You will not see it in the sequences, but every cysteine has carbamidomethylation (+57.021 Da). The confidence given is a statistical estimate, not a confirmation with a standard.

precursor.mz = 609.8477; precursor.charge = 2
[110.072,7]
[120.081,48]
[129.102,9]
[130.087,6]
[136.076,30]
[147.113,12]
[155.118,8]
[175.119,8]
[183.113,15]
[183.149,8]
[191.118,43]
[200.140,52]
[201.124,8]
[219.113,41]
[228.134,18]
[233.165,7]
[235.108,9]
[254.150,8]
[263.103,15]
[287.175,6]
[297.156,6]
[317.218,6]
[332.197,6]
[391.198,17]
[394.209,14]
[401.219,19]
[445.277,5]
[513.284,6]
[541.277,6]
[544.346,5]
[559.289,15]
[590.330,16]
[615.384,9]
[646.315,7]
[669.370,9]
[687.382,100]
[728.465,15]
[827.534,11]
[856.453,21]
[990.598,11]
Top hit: AFLSIPPAQFK
Match confidence: almost certain, 99%
Mods: none
Precursor mass error: +0.0 ppm
Share of listed intensity explained: 53%
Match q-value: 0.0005
Observed mass: 1217.681 Da
Identified fragments: 120.081 is imm F; 129.102 is y1-H2O+; 130.087 is y1-NH3+; 147.113 is y1+; 183.113 is int. LS-H2O; 191.118 is a2+; 201.124 is int. LS; 219.113 is b2+; 297.156 is int. PAQ; 332.197 is b3+; 394.209 is int. PPAQ; 401.219 is b4-H2O+; 541.277 is int. PPAQF; 590.330 is y5+; 687.382 is y6+

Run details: The study's record names Spodoptera frugiperda and Trichoplusia ni. Conditions of this sample: strain: Sf21; material: cells; extract: tryptic peptides, high pH reversed-phase prefractionated; method: MaxQuant Andromeda peak list, HCD FTMS. Digestion of the proteins employed trypsin. Fragment m/z values are singly charged equivalents where a charge could be assigned, and as recorded otherwise.